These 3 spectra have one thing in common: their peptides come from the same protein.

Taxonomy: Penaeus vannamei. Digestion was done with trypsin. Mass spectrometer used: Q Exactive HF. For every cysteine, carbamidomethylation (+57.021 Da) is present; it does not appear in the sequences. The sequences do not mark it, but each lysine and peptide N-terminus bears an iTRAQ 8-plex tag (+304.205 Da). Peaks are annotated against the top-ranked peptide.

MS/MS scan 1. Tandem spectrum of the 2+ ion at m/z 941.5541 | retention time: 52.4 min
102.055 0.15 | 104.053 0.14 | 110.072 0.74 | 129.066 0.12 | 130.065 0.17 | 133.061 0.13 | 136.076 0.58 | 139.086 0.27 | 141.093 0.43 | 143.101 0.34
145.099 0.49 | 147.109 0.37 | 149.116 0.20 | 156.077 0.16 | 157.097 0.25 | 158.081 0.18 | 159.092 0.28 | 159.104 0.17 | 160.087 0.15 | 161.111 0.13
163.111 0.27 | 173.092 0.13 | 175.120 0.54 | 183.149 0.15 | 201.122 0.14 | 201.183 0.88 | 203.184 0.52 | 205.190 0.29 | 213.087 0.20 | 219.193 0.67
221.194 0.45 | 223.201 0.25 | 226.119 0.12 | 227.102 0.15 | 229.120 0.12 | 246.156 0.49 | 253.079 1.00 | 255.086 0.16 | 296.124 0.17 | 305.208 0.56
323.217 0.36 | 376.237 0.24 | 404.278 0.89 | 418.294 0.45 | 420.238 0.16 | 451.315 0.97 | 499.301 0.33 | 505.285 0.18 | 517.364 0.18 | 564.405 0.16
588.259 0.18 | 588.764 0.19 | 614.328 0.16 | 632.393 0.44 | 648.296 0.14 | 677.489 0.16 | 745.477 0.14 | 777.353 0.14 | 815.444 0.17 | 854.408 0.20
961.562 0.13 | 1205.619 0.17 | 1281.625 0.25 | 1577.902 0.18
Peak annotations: 451.315 [y1], 564.405 [y2], 677.489 [y3], 404.278 [b1], 517.364 [b2], 632.393 [b3], 745.477 [b4], 961.562 [b6], 1205.619 [b8], 102.055 [imm. E]
Leading candidate: VLDITDEDLLK, probability 99%

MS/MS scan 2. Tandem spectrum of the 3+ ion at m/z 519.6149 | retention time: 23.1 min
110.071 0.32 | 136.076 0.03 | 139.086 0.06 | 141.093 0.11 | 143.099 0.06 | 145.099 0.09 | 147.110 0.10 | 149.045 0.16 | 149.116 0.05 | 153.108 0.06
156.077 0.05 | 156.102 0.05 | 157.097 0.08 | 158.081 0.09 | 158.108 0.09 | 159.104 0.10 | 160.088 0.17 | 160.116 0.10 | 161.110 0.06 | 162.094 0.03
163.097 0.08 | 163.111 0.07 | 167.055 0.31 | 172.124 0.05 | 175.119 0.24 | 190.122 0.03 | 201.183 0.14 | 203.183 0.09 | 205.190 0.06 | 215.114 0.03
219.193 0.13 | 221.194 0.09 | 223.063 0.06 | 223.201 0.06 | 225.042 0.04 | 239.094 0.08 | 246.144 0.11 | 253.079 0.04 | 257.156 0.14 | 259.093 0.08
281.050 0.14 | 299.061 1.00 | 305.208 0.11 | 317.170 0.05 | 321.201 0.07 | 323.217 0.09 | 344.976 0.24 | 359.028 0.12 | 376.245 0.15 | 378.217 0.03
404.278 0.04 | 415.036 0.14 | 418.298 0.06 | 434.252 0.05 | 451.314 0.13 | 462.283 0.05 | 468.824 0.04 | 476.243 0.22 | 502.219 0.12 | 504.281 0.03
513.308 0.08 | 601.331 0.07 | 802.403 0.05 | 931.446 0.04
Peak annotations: 175.119 [y1], 504.281 [y4], 601.331 [y5], 802.403 [y7], 931.446 [y8], 376.245 [b1], 513.308 [b2], 257.156 [b2++], 378.217 [b4++], 110.071 [imm. H]
Leading candidate: AHLESNPSLER, probability 99%

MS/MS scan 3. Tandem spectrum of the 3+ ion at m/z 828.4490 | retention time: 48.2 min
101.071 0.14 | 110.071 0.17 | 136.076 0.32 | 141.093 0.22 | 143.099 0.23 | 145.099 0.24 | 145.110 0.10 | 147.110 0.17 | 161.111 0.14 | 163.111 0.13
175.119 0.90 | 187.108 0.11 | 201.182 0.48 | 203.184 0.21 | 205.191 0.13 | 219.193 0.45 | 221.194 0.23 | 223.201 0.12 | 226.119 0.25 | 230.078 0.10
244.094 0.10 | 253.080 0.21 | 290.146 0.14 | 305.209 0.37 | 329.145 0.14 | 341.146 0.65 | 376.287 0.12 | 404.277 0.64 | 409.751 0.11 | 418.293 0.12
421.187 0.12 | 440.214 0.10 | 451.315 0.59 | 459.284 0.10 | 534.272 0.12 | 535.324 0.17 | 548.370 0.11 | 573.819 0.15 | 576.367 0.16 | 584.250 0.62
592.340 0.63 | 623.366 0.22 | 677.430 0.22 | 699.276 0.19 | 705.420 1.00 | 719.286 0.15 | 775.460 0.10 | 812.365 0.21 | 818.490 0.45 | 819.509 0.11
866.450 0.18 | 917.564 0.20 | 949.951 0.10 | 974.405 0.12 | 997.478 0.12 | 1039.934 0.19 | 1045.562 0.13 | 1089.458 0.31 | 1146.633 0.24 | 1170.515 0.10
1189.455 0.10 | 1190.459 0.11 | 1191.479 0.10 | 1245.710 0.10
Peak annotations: 451.315 [y1], 623.366 [y3], 866.450 [y5], 997.478 [y6], 576.367 [b3], 705.420 [b4], 818.490 [b5], 917.564 [b6], 1146.633 [b8], 1245.710 [b9], 548.370 [a3], 329.145 [internal-VND], 101.071 [imm. Q]
Leading candidate: GTIEIVNDVQLMNEGDK, probability 99%

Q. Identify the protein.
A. 60S acidic ribosomal protein P0 (C7M84_022653, A0A3R7T0I1).

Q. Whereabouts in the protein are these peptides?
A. AHLESNPSLER (67-77), GTIEIVNDVQLMNEGDK (150-166), VLDITDEDLLK (203-213).

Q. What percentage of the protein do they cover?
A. The covered part amounts to 39 of 316 residues (12%).